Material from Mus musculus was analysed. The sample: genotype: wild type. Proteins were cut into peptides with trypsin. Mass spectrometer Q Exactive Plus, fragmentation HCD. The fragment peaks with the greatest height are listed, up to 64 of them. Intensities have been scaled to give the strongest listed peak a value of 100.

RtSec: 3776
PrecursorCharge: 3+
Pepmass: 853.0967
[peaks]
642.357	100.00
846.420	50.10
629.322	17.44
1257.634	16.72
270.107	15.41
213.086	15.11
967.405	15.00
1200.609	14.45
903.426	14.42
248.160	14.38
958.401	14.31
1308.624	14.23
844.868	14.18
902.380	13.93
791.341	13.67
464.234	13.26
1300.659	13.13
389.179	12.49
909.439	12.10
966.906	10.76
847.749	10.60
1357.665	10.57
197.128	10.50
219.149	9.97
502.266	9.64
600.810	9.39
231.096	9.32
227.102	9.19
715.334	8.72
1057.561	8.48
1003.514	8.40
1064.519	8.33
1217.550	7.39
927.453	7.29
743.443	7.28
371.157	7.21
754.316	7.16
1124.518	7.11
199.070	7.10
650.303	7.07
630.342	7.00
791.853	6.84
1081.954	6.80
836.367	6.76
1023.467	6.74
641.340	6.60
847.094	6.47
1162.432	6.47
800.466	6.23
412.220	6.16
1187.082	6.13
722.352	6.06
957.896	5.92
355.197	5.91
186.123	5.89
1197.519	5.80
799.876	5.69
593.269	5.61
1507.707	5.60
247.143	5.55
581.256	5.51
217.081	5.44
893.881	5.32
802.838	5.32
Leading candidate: K[Carbamidomethyl]PYQLIAQDNEPEKPVADSETK (doubtful); alternatively [Carbamidomethyl]-KPYQLIAQDNEPEKPVADSETK (doubtful); alternatively KPYQLIAQDNEPEK[Carbamidomethyl]PVADSETK (doubtful)
Positional isomers that this scan does not fully resolve.
Fragment ions, taking the likeliest candidate: 248.16 -> y2 | 464.23 -> y4 | 650.30 -> y6 | 846.42 -> y8 | 1200.61 -> y11 | 600.81 -> y11++ | 722.35 -> y13++ | 800.47 -> b6 | 1357.67 -> b11 | 847.09 -> precursor-H2O+++ | 355.20 -> internal PEK | 389.18 -> internal PYQ | 502.27 -> internal PYQL